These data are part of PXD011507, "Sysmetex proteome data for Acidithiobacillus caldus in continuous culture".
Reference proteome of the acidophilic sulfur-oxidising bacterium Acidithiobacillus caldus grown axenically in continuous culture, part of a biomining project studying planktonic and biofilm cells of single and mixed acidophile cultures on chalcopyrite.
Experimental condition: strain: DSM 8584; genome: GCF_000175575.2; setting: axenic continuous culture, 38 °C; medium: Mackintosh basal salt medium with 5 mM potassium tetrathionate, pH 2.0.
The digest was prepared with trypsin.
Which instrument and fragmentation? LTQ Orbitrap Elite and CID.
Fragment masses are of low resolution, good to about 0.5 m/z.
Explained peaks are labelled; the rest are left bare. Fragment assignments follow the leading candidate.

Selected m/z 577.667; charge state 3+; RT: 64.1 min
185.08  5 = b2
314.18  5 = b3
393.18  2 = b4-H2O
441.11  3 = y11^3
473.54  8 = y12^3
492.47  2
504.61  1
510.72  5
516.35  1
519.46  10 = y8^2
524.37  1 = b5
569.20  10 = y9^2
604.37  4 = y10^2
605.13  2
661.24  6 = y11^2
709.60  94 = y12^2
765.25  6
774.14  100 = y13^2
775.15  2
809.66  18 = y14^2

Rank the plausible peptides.
1. LAEPLAVTESLLYRR [0.99]